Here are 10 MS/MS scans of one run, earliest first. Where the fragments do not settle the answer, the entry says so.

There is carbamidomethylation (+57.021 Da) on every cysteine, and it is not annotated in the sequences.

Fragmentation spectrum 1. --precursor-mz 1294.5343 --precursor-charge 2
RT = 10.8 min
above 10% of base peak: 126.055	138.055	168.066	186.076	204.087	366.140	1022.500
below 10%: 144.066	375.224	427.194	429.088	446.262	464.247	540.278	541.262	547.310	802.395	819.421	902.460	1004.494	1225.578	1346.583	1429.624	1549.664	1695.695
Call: GNTTAIDK carrying about 1769 Da of N-glycan of unsettled composition
How sure: high, 90%
Annotated peaks: HexNAc fragment 138.06; HexNAc fragment 144.07; HexNAc-2H2O 168.07; HexNAc-H2O 186.08; HexNAc 204.09; HexHexNAc 366.14; y3 375.22; b5-H2O 427.19; y4 446.26; b6-H2O 540.28; b6-NH3 541.26; y5 547.31; Y0 819.42; Y1 1022.50; Y2 1225.58; Y4 1549.66

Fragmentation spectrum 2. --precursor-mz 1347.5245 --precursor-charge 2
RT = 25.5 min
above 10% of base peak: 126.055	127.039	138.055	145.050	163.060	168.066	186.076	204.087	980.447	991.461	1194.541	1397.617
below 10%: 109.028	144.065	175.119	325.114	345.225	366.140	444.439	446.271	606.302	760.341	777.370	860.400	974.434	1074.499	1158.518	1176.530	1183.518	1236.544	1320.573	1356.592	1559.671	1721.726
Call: VDGN[Glycan:HexNAc2Hex8]CTGLR
How sure: high, 90%
Annotated peaks: HexNAc fragment 138.06; HexNAc fragment 144.07; HexNAc-2H2O 168.07; y1 175.12; HexNAc-H2O 186.08; HexNAc 204.09; y3 345.23; HexHexNAc 366.14; y4 446.27; y5 606.30; y7-NH3 760.34; y7 777.37; Y0 991.46; Y1 1194.54; Y2 1397.62; Y3 1559.67; Y4 1721.73

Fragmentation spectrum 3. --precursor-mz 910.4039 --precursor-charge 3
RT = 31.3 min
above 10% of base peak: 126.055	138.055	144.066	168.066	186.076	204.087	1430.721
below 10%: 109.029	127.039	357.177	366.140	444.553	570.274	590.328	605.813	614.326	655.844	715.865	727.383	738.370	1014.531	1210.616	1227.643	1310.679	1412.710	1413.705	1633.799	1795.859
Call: VN[Glycan:HexNAc5Hex3]SSLHSQISR
How sure: high, 90%
Annotated peaks: HexNAc fragment 138.06; HexNAc fragment 144.07; HexNAc-2H2O 168.07; HexNAc-H2O 186.08; HexNAc 204.09; HexHexNAc 366.14; y5 590.33; Y0++ 614.33; Y1++ 715.87; y6 727.38; y9 1014.53; Y0 1227.64; Y1 1430.72; Y2 1633.80; Y3 1795.86

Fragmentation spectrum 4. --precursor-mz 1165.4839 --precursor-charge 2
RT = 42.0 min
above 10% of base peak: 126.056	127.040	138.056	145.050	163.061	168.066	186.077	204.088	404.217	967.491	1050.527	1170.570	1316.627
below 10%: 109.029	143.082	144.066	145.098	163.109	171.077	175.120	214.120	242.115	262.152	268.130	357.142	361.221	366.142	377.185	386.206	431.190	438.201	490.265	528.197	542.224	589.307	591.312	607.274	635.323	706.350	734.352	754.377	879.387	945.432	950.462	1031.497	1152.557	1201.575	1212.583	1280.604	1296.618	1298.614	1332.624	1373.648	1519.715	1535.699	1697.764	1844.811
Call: VN[Glycan:HexNAc2Hex5Fuc1]YTEVSR
How sure: high, 90%
Annotated peaks: HexNAc fragment 138.06; HexNAc fragment 144.07; HexNAc-2H2O 168.07; y1 175.12; HexNAc-H2O 186.08; HexNAc 204.09; b2 214.12; y2 262.15; y3 361.22; HexHexNAc 366.14; b3 377.19; y4 490.27; Hex2HexNAc 528.20; y5 591.31; b5 607.27; b6 706.35; y6 754.38; Y0 967.49; Y1 1170.57; Y1+Fuc 1316.63; Y2 1373.65; Y2+Fuc 1519.72; Y3 1535.70; Y4 1697.76

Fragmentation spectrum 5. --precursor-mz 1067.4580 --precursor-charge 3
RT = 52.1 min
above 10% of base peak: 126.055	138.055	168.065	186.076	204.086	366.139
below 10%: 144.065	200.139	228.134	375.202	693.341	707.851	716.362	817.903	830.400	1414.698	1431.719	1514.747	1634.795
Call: NLFLNHSETASAK with an N-glycan of about 1769 Da, composition not settled
How sure: high, 90%
Annotated peaks: HexNAc fragment 138.06; HexNAc fragment 144.07; HexNAc-2H2O 168.07; HexNAc-H2O 186.08; a2 200.14; HexNAc 204.09; b2 228.13; HexHexNAc 366.14; b3 375.20; y7 693.34; Y0++ 716.36; Y1++ 817.90; y8 830.40; Y0 1431.72; Y1 1634.80

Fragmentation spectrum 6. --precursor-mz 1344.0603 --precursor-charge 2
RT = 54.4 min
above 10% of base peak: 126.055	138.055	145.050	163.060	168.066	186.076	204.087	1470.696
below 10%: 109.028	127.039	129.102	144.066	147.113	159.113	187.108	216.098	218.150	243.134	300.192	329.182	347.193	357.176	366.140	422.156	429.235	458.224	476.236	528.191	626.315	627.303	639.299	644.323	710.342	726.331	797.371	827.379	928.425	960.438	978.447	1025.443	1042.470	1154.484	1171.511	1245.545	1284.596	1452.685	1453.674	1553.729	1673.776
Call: SVLEN[Glycan:HexNAc2Hex5]TTSYEEAK
How sure: high, 90%
Annotated peaks: y1-H2O 129.10; HexNAc fragment 138.06; HexNAc fragment 144.07; y1 147.11; a2 159.11; HexNAc-2H2O 168.07; HexNAc-H2O 186.08; b2 187.11; HexNAc 204.09; int(NT) 216.10; y2 218.15; int(LE) 243.13; b3 300.19; y3-H2O 329.18; y3 347.19; int(LEN) 357.18; HexHexNAc 366.14; int(YEE) 422.16; b4 429.24; y4-H2O 458.22; y4 476.24; Hex2HexNAc 528.19; b6-H2O 626.32; b6-NH3 627.30; y5 639.30; b6 644.32; y6 726.33; y7 827.38; y8 928.43; b9-NH3 978.45; y9-NH3 1025.44; y9 1042.47; y10-NH3 1154.48; y10 1171.51; y11 1284.60; Y0 1470.70; Y1 1673.78

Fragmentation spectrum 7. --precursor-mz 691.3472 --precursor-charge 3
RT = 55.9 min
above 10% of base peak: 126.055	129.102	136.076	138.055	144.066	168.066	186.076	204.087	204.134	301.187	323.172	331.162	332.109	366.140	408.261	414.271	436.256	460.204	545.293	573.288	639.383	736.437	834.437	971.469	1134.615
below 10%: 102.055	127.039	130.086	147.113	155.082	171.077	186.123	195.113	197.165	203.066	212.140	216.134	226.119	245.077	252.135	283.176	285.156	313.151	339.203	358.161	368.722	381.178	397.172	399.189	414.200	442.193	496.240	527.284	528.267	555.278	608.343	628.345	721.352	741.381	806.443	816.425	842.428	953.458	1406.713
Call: not identified

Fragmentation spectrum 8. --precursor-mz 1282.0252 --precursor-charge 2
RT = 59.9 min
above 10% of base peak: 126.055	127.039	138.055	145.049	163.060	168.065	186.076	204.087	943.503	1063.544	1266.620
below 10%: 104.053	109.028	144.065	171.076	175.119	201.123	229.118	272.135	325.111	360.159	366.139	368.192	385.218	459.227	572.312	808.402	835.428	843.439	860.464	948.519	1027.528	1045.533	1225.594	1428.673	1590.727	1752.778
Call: DLMVIN[Glycan:HexNAc2Hex8]R
How sure: high, 90%
Annotated peaks: immonium M 104.05; HexNAc fragment 138.06; HexNAc fragment 144.07; HexNAc-2H2O 168.07; y1 175.12; HexNAc-H2O 186.08; a2 201.12; HexNAc 204.09; b2 229.12; y2-NH3 272.14; b3 360.16; HexHexNAc 366.14; y3-NH3 385.22; b4 459.23; b5 572.31; Y0 860.46; Y1 1063.54; Y2 1266.62; Y3 1428.67; Y4 1590.73; Y5 1752.78

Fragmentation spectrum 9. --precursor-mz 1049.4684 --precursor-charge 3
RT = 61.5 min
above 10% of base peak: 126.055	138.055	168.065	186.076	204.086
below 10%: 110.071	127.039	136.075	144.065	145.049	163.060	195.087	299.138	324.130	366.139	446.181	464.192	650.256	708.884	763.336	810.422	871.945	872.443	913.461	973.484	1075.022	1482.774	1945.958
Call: YYHGELSYLNVTRK plus an N-glycan near 1404 Da; its composition is open
How sure: high, 90%
Annotated peaks: immonium H 110.07; immonium Y 136.08; HexNAc fragment 138.06; HexNAc fragment 144.07; HexNAc-2H2O 168.07; HexNAc-H2O 186.08; int(HG) 195.09; HexNAc 204.09; a2 299.14; int(HGE) 324.13; HexHexNAc 366.14; b3-H2O 446.18; b3 464.19; b5 650.26; y12++ 708.88; b6 763.34; Y0++ 871.95; Y0++ isotope 872.44; Y1++ 973.48; Y2++ 1075.02; Y1 1945.96

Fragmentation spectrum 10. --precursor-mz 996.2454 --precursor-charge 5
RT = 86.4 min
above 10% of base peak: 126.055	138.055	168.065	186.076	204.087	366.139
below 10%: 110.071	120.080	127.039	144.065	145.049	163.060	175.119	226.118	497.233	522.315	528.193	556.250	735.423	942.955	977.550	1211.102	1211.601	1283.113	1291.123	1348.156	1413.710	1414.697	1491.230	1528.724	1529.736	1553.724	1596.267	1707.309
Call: unassigned

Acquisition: Species: Mus musculus. The sample: material: spleen. Protease used: trypsin. Recorded on LTQ Orbitrap Velos.